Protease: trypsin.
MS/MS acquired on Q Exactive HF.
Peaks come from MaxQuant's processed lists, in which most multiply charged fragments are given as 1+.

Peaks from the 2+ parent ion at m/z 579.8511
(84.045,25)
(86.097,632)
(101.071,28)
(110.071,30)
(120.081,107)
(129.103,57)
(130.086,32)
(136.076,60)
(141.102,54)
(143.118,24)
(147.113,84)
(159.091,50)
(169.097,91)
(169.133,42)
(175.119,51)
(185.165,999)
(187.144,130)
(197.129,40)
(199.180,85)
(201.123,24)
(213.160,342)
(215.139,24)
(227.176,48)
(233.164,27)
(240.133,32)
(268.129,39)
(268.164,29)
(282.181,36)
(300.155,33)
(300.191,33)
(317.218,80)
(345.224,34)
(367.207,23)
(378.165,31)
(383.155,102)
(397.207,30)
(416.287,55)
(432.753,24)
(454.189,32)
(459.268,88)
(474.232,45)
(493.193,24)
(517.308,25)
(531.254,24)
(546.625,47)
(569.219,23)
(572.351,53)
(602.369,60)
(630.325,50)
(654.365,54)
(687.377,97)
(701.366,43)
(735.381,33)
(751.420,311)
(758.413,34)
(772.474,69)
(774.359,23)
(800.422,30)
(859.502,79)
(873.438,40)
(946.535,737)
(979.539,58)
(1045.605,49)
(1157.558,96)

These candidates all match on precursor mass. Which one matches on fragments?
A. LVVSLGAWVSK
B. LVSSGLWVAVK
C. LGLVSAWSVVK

It is B, LVSSGLWVAVK. Matched b and y ions per candidate: 4 for A, 10 for B and 2 for C.

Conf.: probable
Assignments: 86.097 imm L/I | 129.103 y1-H2O | 130.086 y1-NH3 | 147.113 y1 | 159.091 imm W | 185.165 a2 | 213.160 b2 | 282.181 b3-H2O | 300.191 b3 | 317.218 y3 | 416.287 y4 | 602.369 y5 | 772.474 y7 | 859.502 y8 | 946.535 y9 | 1045.605 y10